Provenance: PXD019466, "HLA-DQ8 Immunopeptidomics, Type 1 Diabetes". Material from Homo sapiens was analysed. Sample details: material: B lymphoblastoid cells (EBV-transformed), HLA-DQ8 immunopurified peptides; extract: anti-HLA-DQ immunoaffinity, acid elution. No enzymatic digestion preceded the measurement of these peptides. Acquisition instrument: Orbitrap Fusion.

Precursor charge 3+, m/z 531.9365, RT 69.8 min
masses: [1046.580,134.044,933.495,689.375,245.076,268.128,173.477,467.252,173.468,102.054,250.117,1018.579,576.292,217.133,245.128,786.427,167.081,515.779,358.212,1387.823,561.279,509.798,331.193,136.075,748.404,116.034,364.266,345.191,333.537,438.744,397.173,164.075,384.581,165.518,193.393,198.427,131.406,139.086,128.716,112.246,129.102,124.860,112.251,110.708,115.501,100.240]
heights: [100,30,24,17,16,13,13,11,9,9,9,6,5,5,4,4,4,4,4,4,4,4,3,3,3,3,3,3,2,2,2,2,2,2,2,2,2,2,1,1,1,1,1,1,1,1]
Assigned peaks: y1+ +D 134.044, b4+ 576.292, b5+ +L 689.375, b5++ 345.191, b6+ +P 786.427, b7+ +F 933.495, b7++ 467.252, b8+ +L 1046.580, y1-H2O+ 116.034, y2-H2O+ 245.076, a8+ 1018.579, int(PF-CO) 217.133, int(PF) 245.128, int(LPF) 358.212, int(FHYL) 561.279, immonium E 102.054, immonium Y 136.075
Rank 1: KFHYLPFLPSTED
ID confidence: 99%
Mods: none; Error: +0.1 ppm; Matched intensity: 72%; Cleavages seen: 6 of 12; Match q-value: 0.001; Protein: HLA class II histocompatibility antigen, DR alpha chain (HLA-DRA, P01903); Protein's organism: Homo sapiens